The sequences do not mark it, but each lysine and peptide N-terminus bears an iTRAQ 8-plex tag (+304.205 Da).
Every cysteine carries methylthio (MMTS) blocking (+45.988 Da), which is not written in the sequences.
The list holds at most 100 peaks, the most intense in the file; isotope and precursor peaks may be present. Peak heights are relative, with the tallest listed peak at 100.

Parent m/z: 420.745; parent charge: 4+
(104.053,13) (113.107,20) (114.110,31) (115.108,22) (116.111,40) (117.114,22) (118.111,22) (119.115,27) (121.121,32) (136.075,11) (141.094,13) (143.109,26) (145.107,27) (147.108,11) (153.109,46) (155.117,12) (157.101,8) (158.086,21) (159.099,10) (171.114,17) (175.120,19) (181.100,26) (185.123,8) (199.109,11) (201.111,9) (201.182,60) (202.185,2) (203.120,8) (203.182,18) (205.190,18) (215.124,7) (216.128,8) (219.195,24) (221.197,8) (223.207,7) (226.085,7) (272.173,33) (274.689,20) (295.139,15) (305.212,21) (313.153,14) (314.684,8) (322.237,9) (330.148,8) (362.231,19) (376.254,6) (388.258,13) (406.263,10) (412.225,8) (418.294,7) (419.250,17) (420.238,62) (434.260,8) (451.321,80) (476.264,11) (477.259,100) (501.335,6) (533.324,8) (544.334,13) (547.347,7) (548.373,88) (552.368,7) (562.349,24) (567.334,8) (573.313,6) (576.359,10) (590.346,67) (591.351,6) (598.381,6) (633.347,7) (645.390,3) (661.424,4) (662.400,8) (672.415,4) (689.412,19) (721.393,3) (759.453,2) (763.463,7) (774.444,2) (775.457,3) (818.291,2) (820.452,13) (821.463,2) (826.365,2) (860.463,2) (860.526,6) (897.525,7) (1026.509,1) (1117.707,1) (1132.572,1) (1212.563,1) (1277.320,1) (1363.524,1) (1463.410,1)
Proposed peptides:
1. DGIVMPTNPK (prob. 99%)
Formula: C60[13C]14H126N18[15N]2O21S; Theoretical neutral mass: 1678.9538 Da; Cleavages seen: 7 of 9; Protein: Junctional adhesion molecule A (F11R, Q9Y624); Protein's organism: Homo sapiens; Order not fixed by the main ion series: D1-G2, T7-N8
Annotation: y1 451.321; y2 548.373; y2^2 274.689; y4 763.463; y5 860.526; b2 477.259; b3 590.346; b4 689.412; b5 820.452; y3-NH3 645.390; a3 562.349; a4 661.424; int. PTN-H2O 295.139; int. PTN 313.153; int. MPT 330.148; M immonium 104.053; whole tag 305.212; tag reporter 113.107; tag reporter 114.110; tag reporter 115.108; tag reporter 116.111; tag reporter 117.114; tag reporter 118.111; tag reporter 119.115; tag reporter 121.121; b3 13C 591.351

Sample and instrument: Origin (species): Homo sapiens. Conditions of this sample: strain: Calu-3; material: cells. The digest was prepared with trypsin. The mass spectrometer was TripleTOF 5600.